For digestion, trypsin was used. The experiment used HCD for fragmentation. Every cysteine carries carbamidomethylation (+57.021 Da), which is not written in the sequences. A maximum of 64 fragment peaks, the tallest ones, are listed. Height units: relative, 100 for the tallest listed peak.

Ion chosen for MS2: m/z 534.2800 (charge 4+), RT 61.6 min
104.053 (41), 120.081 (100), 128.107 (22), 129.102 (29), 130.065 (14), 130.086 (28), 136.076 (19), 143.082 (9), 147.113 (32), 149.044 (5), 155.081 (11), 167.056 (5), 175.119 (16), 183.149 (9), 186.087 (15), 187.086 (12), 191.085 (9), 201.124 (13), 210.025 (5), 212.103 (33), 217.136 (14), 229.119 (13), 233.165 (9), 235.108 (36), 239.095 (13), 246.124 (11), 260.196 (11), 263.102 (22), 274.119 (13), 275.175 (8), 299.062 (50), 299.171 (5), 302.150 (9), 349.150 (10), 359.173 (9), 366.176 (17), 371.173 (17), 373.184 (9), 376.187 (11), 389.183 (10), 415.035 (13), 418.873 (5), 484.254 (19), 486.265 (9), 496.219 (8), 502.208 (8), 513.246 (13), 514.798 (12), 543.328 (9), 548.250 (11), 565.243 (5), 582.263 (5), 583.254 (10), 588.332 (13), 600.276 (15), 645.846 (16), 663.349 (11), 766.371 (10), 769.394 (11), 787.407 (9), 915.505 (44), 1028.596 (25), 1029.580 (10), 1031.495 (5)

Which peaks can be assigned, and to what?
147.113 is y1 +K, 260.196 is y2 +I, 543.328 is y4 +PW, 915.505 is y7 +SER, 1028.596 is y8 +L, 514.798 is y8 2+, 588.332 is y9 2+ +F, 645.846 is y10 2+ +D, 212.103 is b2 +PN, 366.176 is b4 +PG, 513.246 is b5 +F, 600.276 is b6 +S, 129.102 is y1-H2O, 130.086 is y1-NH3, 349.150 is b4-NH3, 496.219 is b5-NH3, 582.263 is b6-H2O, 583.254 is b6-NH3, 155.081 is internal-PG, 201.124 is internal-LS, 229.119 is internal-LD, 235.108 is internal-FS, 263.102 is internal-DF, 302.150 is internal-PGF, 373.184 is internal-SER, 376.187 is internal-LDF, 389.183 is internal-PGFS, 486.265 is internal-LSER, 104.053 is Imm-M, 120.081 is Imm-F

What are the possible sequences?
PNPGFSMLDFLSERPWIK
Match probability: 90%

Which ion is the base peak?
Assignment for m/z 120.081: Imm-F, i.e. the immonium ion of phenylalanine.

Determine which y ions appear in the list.
y1, y2, y4, y7, y8, y9 and y10.

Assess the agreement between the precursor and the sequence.
The computed m/z is 534.2752; the error is therefore +9.0 ppm.

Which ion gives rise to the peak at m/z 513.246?
Identity of m/z 513.246: b5 - the first 5 residues (PNPGF), charge 1+.